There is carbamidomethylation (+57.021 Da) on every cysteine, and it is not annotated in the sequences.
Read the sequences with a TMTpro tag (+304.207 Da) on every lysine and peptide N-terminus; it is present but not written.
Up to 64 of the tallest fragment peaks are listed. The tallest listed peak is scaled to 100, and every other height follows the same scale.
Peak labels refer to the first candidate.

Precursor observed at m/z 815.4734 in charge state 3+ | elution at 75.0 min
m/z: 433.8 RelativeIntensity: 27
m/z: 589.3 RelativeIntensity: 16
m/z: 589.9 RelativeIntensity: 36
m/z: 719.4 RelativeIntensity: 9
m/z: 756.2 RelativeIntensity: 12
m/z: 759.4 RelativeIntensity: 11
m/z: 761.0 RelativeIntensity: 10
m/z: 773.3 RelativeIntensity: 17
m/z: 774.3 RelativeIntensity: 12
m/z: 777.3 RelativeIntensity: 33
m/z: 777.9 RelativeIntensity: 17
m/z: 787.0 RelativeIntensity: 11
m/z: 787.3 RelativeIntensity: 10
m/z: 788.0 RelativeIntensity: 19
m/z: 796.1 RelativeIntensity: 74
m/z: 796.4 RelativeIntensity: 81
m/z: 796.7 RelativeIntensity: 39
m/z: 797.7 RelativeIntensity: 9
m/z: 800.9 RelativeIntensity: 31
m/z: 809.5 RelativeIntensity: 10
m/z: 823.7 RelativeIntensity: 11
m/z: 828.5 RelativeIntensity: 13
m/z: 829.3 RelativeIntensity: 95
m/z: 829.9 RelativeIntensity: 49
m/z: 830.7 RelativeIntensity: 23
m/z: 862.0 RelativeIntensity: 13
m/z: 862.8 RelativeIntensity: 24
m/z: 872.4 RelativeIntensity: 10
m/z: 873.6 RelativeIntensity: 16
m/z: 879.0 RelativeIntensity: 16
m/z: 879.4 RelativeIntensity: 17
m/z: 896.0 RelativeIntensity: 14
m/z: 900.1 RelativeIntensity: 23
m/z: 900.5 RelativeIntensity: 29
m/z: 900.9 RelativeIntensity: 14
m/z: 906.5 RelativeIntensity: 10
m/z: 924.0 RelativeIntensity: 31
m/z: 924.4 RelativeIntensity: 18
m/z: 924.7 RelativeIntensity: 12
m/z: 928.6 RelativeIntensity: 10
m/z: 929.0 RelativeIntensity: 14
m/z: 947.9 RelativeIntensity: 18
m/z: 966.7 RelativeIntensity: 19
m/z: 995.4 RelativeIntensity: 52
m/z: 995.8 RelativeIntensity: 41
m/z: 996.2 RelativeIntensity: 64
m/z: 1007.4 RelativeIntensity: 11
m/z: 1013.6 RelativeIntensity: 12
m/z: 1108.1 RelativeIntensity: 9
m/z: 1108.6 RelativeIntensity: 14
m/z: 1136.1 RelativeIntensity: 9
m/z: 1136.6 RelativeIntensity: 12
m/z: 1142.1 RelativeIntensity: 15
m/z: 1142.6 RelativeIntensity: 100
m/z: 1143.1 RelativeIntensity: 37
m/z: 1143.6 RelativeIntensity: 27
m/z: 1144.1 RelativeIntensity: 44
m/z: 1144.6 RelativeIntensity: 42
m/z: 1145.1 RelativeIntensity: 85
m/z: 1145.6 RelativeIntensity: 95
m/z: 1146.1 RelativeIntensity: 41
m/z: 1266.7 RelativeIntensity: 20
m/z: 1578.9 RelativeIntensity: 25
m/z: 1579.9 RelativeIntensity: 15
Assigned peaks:
- 433.8: b2^2+
- 589.3: y5
- 589.9: b5^2+
- 719.4: b8^2+
- 759.4: y7
- 761.0: b9-H2O^2+
- 879.4: b11^2+
- 906.5: y8
- 928.6: b12^2+
- 1007.4: y9
- 1013.6: b14-H2O^2+
- 1108.6: y10
- 1136.1: b16^2+
- 1266.7: y12
- 1578.9: y15
- 1579.9: y15 isotope
Best candidate: KEPSQGTTTFAVTSILR
Match confidence: high, 90%
Modifications: only the fixed ones
Molecular formula: C96[13C]14H184N24[15N]4O33
Theoretical neutral mass: 2443.3932 Da
Precursor error: +2.1 ppm
Cleavages seen: 9 of 16
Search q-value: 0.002
Measured neutral mass: 2443.398 Da

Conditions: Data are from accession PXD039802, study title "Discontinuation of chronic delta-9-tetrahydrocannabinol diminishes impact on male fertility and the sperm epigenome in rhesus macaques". This sample is of Macaca mulatta origin. The sample: run type: fraction series; material: seminal fluid; mixed conditions: pre-THC, moderate THC, heavy THC and post-discontinuation samples plus pooled reference. The peptides come from proteins digested with trypsin. The peptides were measured on Orbitrap Fusion. Fragments were measured at unit resolution, so match them within 0.5 m/z.